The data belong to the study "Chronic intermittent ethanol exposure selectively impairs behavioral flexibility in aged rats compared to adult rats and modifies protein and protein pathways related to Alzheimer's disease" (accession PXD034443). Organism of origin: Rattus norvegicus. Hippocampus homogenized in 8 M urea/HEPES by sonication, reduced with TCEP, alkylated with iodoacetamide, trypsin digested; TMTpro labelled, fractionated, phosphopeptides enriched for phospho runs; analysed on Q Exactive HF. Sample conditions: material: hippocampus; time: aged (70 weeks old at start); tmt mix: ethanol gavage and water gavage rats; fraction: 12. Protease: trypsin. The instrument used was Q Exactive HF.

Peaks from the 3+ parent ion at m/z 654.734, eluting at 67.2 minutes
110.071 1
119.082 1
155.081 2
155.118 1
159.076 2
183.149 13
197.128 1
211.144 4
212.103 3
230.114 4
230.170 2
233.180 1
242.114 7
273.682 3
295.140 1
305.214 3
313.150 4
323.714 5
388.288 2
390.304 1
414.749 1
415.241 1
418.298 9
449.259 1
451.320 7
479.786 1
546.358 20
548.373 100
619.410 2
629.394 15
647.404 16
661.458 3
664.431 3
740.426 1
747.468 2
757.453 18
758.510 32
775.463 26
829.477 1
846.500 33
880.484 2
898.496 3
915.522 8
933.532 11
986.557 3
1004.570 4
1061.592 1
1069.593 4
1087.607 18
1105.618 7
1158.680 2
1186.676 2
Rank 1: [TMTpro]-LQTQASATVPIPK[TMTpro]
Confidence in the match: confident, 99%
Competing matches: -
Mods: a TMTpro tag on the N-terminus and a TMTpro tag on K13 | Elemental formula: C76[13C]14H154N18[15N]4O25 | Share of listed intensity explained: 88% | Cleavages seen: 12 of 12 | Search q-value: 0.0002 | Protein match: Vigilin (Hdlbp, Q9Z1A6) | Position in protein: 147-159 | Protein's organism: Rattus norvegicus | Precursor neutral mass: 1961.180 Da | Order not fixed by the main ion series: none
Ions assigned:
451.320: y1
548.373: y2
661.458: y3
758.510: y4
418.298: b1
546.358: b2
647.404: b3
775.463: b4
846.500: b5
933.532: b6
1004.570: b7
1105.618: b8
629.394: b3-H2O
757.453: b4-H2O
829.477: b5-NH3
915.522: b6-H2O
986.557: b7-H2O
1087.607: b8-H2O
1186.676: b9-H2O
390.304: a1
619.410: a3
747.468: a4
159.076: int. AS
183.149: int. PI-CO
197.128: int. VP
211.144: int. PI
212.103: int. QT-H2O
230.114: int. QT
305.214: whole tag